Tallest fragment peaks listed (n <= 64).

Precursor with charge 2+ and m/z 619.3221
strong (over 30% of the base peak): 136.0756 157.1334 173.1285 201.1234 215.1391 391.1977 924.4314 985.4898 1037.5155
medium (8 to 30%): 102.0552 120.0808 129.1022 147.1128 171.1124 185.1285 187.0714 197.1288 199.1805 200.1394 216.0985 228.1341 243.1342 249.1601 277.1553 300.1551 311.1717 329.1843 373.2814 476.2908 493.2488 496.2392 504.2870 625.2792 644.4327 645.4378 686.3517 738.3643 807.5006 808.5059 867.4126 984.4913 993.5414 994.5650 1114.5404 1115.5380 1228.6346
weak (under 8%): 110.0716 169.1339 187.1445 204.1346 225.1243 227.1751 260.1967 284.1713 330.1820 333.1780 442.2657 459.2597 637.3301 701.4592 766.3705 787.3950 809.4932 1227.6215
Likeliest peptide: SILGEIEYEGK
Est. probability: 0.99
Monoisotopic mass: 1236.6238 Da
Matched intensity: 41%
Bonds covered: 9 of 10
Species: Cellulophaga lytica
Precursor neutral mass: 1236.630 Da
Residues whose order the peaks leave open: S1-I2
Ion assignments:
147.1128  y1
204.1346  y2
333.1780  y3
496.2392  y4
625.2792  y5
738.3643  y6
867.4126  y7
924.4314  y8
1037.5155  y9
201.1234  b2
129.1022  y1-H2O
173.1285  a2
300.1551  internal-LGE
102.0552  imm(E)
136.0756  imm(Y)

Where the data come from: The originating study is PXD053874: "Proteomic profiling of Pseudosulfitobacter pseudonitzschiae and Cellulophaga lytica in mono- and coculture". Species listed for the study: Cellulophaga lytica and Pseudosulfitobacter pseudonitzschiae. The study examines how coculture on agar affects the proteomes of the marine bacteria Pseudosulfitobacter pseudonitzschiae SW and Cellulophaga lytica PlyA2, which interact through microbial hitchhiking. Monocultures of each strain and cocultures were grown on rich marine agar, with four biological replicate plates per condition, and analysed by label-free shotgun proteomics. Proteolytic enzyme: trypsin. Fragmentation by HCD; spectra measured on Orbitrap Exploris 480.